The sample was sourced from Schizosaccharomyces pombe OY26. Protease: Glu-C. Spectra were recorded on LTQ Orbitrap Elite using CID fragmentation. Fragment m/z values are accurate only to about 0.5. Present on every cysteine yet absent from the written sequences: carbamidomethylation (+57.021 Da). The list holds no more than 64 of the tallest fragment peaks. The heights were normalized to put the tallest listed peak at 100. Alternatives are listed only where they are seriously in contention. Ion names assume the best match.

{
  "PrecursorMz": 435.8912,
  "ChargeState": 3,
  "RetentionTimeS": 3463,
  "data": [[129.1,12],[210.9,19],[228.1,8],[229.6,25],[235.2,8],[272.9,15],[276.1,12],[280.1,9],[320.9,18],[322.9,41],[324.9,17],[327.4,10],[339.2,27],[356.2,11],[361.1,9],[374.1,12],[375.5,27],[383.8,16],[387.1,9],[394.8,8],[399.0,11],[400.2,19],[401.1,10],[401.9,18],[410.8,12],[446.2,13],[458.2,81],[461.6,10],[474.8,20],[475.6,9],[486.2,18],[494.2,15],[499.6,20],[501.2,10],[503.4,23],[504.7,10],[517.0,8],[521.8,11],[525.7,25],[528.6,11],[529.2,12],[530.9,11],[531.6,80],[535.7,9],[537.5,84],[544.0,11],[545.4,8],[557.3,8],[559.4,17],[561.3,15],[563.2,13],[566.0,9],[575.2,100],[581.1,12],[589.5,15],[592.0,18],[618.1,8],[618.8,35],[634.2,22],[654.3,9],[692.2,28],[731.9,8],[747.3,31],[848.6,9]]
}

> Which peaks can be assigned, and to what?
m/z 280.1: y5++
m/z 361.1: y3+
m/z 374.1: b6++
m/z 400.2: b3+
m/z 458.2: y4+
m/z 503.4: y9++
m/z 563.2: b4+
m/z 634.2: b5+
m/z 747.3: b6+

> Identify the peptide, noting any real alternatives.
HYVYALTPGRE
Probability: 99%

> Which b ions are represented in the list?
b3, b4, b5 and b6.

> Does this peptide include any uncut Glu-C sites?
There are none.

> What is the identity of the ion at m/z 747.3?
What appears at m/z 747.3 is b6+, namely the first 6 residues (HYVYAL), charge 1+.

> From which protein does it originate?
Uncharacterized hydrolase C25B8.12c (SPAC25B8.12c, Q9UTA6), residues 125 to 135.